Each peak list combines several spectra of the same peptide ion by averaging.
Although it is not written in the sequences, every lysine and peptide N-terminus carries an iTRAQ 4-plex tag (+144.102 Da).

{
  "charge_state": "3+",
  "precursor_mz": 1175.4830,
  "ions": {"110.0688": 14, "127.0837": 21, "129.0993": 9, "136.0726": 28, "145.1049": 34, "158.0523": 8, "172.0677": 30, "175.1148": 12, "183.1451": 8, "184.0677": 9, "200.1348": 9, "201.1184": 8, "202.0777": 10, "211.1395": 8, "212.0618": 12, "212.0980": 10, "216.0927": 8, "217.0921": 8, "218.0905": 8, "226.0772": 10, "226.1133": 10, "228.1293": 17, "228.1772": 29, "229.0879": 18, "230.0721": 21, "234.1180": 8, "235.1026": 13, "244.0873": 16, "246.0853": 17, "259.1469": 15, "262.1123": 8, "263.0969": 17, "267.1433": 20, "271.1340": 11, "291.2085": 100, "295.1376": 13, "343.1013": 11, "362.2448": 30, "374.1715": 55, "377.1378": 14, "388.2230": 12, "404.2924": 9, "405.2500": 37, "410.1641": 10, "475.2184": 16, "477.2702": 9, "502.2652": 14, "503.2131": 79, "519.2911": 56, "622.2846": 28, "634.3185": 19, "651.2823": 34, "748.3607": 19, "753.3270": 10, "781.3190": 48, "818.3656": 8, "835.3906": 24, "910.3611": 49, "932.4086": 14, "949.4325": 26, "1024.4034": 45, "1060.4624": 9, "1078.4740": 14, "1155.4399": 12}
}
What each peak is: 291.2085 is y1, 405.2500 is y2, 519.2911 is y3, 634.3185 is y4, 748.3607 is y5, 835.3906 is y6, 949.4325 is y7, 475.2184 is y7++, 1078.4740 is y8, 259.1469 is b1, 374.1715 is b2, 503.2131 is b3, 781.3190 is b5, 910.3611 is b6, 1024.4034 is b7, 1155.4399 is b8, 388.2230 is y2-NH3, 502.2652 is y3-NH3, 818.3656 is y6-NH3, 932.4086 is y7-NH3, 1060.4624 is y8-H2O, 753.3270 is a5, 184.0677 is NS-H2O internal, 202.0777 is NS internal, 216.0927 is EN-CO internal, 218.0905 is NM-CO internal, 226.0772 is EN-H2O internal, 229.0879 is NN internal, 230.0721 is DN internal, 234.1180 is NF-CO internal, 235.1026 is DF-CO internal, 244.0873 is EN internal, 246.0853 is NM internal, 262.1123 is NF internal, 263.0969 is DF internal, 267.1433 is FF-CO internal, 295.1376 is FF internal, 377.1378 is FDN internal, 410.1641 is DFF internal, 145.1049 is whole tag
Suggested sequence: NDEFMENMNNMDFFFDNFENSNDNNK
Match confidence: 99%
Mods: only the fixed ones | Explained intensity: 71% | Cleavages seen: 15 of 25

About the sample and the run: The analysed material came from Plasmodium falciparum. MS/MS fragmentation: HCD.